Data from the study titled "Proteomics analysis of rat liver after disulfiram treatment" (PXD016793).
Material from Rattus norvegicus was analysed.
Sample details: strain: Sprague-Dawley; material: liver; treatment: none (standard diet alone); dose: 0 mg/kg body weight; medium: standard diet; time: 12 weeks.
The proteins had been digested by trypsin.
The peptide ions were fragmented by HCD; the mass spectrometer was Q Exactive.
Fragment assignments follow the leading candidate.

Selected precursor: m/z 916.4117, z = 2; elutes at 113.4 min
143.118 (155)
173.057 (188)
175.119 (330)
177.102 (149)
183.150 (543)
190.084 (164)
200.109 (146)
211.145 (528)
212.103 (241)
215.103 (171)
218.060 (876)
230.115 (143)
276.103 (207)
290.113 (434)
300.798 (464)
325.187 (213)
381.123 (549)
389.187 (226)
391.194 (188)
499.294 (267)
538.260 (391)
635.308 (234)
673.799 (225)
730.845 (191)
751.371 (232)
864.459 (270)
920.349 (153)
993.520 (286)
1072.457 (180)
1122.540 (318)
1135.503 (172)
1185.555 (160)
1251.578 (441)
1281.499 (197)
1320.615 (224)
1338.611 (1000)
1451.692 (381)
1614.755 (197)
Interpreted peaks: 175.119: y1 +R, 391.194: y3 +SE, 538.260: y4 +F, 751.371: y6 +NV, 864.459: y7 +L, 1122.540: y9 +EE, 1251.578: y10 +E, 1338.611: y11 +S, 1451.692: y12 +L, 1614.755: y13 +Y, 218.060: b2 +GC[Carbamidomethyl], 381.123: b3 +Y, 1320.615: y11-H2O
Putative peptide: GC[Carbamidomethyl]YLSEEELNVFSER
Confidence in the match: 99%
Mods: carbamidomethylation on C2
Molecular formula: C78H118N20O29S
Calculated mass: 1830.8094 Da
Bond coverage: 10 of 14
Source protein: Guanine deaminase (Gda, Q9WTT6)
Protein positions: 280-294
Specificity: one end was not made by the enzyme
Order taken from the database: G1-C2, N10-V11, S13-E14